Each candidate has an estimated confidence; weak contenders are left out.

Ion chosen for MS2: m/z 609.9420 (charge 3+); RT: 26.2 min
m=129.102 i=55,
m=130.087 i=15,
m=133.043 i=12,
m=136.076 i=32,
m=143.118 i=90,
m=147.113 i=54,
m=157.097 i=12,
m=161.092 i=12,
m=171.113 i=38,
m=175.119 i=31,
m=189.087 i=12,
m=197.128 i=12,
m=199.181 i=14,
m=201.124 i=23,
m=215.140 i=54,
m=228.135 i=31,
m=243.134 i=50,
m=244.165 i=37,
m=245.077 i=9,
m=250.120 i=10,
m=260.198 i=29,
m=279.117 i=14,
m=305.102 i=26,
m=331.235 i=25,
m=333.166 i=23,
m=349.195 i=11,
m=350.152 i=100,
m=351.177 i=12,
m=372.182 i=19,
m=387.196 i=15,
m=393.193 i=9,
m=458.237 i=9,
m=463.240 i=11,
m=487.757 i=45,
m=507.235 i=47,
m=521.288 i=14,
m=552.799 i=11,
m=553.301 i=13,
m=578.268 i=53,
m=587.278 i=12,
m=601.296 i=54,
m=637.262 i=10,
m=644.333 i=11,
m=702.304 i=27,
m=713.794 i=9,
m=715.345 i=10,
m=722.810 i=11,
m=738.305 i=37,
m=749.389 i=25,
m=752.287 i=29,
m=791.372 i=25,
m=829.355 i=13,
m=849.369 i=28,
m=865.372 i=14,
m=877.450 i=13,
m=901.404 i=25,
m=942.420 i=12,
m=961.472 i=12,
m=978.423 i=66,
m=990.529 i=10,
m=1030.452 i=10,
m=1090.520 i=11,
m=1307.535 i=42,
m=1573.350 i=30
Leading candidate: AVNVHPDIDEC(+57.02)ANSMR
Confidence: near certain, 99%
Explained intensity: 28%
Bond coverage: 9 of 15
Species: Psylliodes chrysocephalus
Residues the ladder does not order: A1-V2, N3-V4, P6-D9, S14-M15
Peak annotations:
m=129.102 i=55 none,
m=130.087 i=15 none,
m=133.043 i=12 imm(C(cam)),
m=136.076 i=32 none,
m=143.118 i=90 a2,
m=147.113 i=54 none,
m=157.097 i=12 none,
m=161.092 i=12 none,
m=171.113 i=38 b2,
m=175.119 i=31 y1,
m=189.087 i=12 none,
m=197.128 i=12 none,
m=199.181 i=14 none,
m=201.124 i=23 none,
m=215.140 i=54 none,
m=228.135 i=31 none,
m=243.134 i=50 none,
m=244.165 i=37 none,
m=245.077 i=9 none,
m=250.120 i=10 none,
m=260.198 i=29 none,
m=279.117 i=14 none,
m=305.102 i=26 none,
m=331.235 i=25 none,
m=333.166 i=23 none,
m=349.195 i=11 none,
m=350.152 i=100 none,
m=351.177 i=12 internal-NVH,
m=372.182 i=19 none,
m=387.196 i=15 none,
m=393.193 i=9 y3,
m=458.237 i=9 none,
m=463.240 i=11 none,
m=487.757 i=45 none,
m=507.235 i=47 y4,
m=521.288 i=14 b5,
m=552.799 i=11 none,
m=553.301 i=13 none,
m=578.268 i=53 y5,
m=587.278 i=12 none,
m=601.296 i=54 none,
m=637.262 i=10 none,
m=644.333 i=11 none,
m=702.304 i=27 none,
m=713.794 i=9 y12-H2O^2+,
m=715.345 i=10 b7-H2O,
m=722.810 i=11 y12^2+,
m=738.305 i=37 y6,
m=749.389 i=25 none,
m=752.287 i=29 none,
m=791.372 i=25 none,
m=829.355 i=13 y14^2+,
m=849.369 i=28 none,
m=865.372 i=14 none,
m=877.450 i=13 none,
m=901.404 i=25 none,
m=942.420 i=12 none,
m=961.472 i=12 b9,
m=978.423 i=66 none,
m=990.529 i=10 none,
m=1030.452 i=10 none,
m=1090.520 i=11 b10,
m=1307.535 i=42 y11,
m=1573.350 i=30 none

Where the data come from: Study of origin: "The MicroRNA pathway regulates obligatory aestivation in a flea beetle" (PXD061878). The sample comes from Psylliodes chrysocephalus. Sample details: material: whole body, adult females (pool of 4). Proteolysis: trypsin. Instrument: Q Exactive, HCD.